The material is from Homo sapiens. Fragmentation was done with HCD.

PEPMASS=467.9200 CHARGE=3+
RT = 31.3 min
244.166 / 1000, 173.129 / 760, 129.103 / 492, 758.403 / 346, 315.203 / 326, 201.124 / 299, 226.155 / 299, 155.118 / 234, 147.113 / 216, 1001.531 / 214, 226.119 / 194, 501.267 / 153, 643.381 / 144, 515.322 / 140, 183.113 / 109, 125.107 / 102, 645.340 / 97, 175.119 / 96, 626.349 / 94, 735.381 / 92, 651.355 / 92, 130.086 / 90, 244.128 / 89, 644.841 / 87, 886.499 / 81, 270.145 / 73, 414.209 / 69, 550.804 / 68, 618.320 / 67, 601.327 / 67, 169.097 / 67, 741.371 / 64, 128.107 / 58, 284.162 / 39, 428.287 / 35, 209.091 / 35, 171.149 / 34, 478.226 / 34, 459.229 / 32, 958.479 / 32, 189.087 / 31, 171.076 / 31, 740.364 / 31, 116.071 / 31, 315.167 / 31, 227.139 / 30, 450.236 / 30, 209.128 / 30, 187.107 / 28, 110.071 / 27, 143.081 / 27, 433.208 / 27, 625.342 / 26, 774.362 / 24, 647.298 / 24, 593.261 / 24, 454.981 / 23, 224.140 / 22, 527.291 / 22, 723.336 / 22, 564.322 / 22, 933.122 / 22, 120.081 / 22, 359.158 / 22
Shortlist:
* LSTVDKDQSIAPK, probability 90%
Monoisotopic mass: 1400.7511 Da; Error: -9.2 ppm; Explained intensity: 76%; Backbone bonds with an ion: 12 of 12; Protein: Dolichyl-diphosphooligosaccharide--protein glycosyltransferase subunit 2 (RPN2, P04844); Residues: 380-392; Species: Homo sapiens; Measured neutral mass: 1400.738 Da; Order not shown by the fragments: none
Peak annotations:
244.166 / 1000 [y2], 173.129 / 760 [a2], 129.103 / 492 [y1-H2O], 758.403 / 346 [y7], 315.203 / 326 [y3], 201.124 / 299 [b2], 226.155 / 299 [y2-H2O], 155.118 / 234 [unknown], 147.113 / 216 [y1], 1001.531 / 214 [y9], 226.119 / 194 [unknown], 501.267 / 153 [y9++], 643.381 / 144 [y6], 515.322 / 140 [y5], 183.113 / 109 [b2-H2O], 125.107 / 102 [unknown], 645.340 / 97 [y12++ isotope], 175.119 / 96 [unknown], 626.349 / 94 [b6-H2O], 735.381 / 92 [unknown], 651.355 / 92 [unknown], 130.086 / 90 [y1-NH3], 244.128 / 89 [int. DK], 644.841 / 87 [y12++], 886.499 / 81 [y8], 270.145 / 73 [unknown], 414.209 / 69 [unknown], 550.804 / 68 [y10++], 618.320 / 67 [unknown], 601.327 / 67 [y11++], 169.097 / 67 [int. AP], 741.371 / 64 [b7-H2O], 128.107 / 58 [unknown], 284.162 / 39 [b3-H2O], 428.287 / 35 [y4], 209.091 / 35 [unknown], 171.149 / 34 [unknown], 478.226 / 34 [unknown], 459.229 / 32 [unknown], 958.479 / 32 [unknown], 189.087 / 31 [int. ST], 171.076 / 31 [int. ST-H2O], 740.364 / 31 [unknown], 116.071 / 31 [unknown], 315.167 / 31 [unknown], 227.139 / 30 [y2-NH3], 450.236 / 30 [unknown], 209.128 / 30 [unknown], 187.107 / 28 [unknown], 110.071 / 27 [unknown], 143.081 / 27 [unknown], 433.208 / 27 [unknown], 625.342 / 26 [unknown], 774.362 / 24 [unknown], 647.298 / 24 [unknown], 593.261 / 24 [unknown], 454.981 / 23 [unknown], 224.140 / 22 [unknown], 527.291 / 22 [unknown], 723.336 / 22 [unknown], 564.322 / 22 [unknown], 933.122 / 22 [unknown], 120.081 / 22 [unknown], 359.158 / 22 [int. DKD]